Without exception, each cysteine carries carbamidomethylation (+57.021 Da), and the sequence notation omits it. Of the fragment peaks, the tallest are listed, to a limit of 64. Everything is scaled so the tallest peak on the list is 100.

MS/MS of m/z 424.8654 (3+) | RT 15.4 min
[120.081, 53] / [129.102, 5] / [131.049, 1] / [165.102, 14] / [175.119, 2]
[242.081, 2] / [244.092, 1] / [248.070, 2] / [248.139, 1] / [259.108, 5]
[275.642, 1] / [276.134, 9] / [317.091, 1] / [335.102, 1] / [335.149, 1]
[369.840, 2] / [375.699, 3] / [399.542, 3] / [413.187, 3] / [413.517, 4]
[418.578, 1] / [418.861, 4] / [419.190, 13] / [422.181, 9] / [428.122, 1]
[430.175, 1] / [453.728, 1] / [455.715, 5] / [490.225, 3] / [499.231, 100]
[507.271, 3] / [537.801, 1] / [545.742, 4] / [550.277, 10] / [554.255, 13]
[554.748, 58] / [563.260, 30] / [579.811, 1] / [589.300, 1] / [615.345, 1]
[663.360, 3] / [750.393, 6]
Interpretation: FQSCSIKSCR
Confidence in the match: confident, 99%
Theoretical neutral mass: 1271.5751 Da; Precursor mass error: -0.6 ppm; Bonds covered: 9 of 9; Residues the ladder does not order: none
Assignments:
- 175.12: y_1
- 335.15: y_2
- 422.18: y_3
- 550.28: y_4
- 275.64: y_4(2+)
- 663.36: y_5
- 750.39: y_6
- 375.70: y_6(2+)
- 455.72: y_7(2+)
- 499.23: y_8(2+)
- 563.26: y_9(2+)
- 276.13: b_2
- 490.23: y_8-H2O(2+)
- 554.26: y_9-H2O(2+)
- 554.75: y_9-NH3(2+)
- 259.11: b_2-NH3
- 248.14: a_2
- 418.86: p-H2O(3+)
- 419.19: p-NH3(3+)
- 248.07: int SC
- 317.09: int SCS-H2O
- 335.10: int SCS
- 120.08: immonium F

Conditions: Sample conditions: run type: standard. Note that fragmentation was by HCD. The peptides are synthetic standards.